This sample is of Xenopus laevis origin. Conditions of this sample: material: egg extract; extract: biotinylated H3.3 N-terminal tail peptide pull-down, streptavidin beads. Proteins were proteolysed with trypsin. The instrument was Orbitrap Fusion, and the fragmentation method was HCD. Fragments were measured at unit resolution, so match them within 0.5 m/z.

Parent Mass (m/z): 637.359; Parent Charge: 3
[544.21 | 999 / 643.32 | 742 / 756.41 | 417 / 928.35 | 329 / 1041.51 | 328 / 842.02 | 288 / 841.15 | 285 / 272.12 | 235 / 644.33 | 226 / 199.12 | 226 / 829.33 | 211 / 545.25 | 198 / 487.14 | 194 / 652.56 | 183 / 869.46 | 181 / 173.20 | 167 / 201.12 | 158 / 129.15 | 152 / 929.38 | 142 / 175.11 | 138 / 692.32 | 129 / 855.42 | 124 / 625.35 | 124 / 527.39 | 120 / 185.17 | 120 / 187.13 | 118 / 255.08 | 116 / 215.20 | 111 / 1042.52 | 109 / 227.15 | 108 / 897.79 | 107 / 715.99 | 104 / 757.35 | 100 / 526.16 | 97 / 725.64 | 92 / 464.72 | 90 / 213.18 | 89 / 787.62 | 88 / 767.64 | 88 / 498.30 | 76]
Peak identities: {"y1": 175.11, "y4": 487.14, "y5": 544.21, "y7": 756.41, "y8": 869.46, "b2": 215.20, "b8": 829.33, "b9": 928.35, "b9²⁺": 464.72, "b10": 1041.51, "y5-H2O": 526.16, "a2": 187.13, "y2-NH3 or b3-NH3": 255.08, "y2 or b3": 272.12, "y6 or b6": 643.32, "y5 M+1": 545.25, "y7 M+1": 757.35, "b9 M+1": 929.38, "b10 M+1": 1042.52}
What it could be:
1. ITGIEEADVLLLVGTNPR (99%)
Modified residues: none | Formula: C84H144N22O28 | Theoretical neutral mass: 1909.0520 Da | Protein match: NADH-ubiquinone oxidoreductase 75 kDa subunit, mitochondrial (ndufs1.L, A0A8J0TIW2)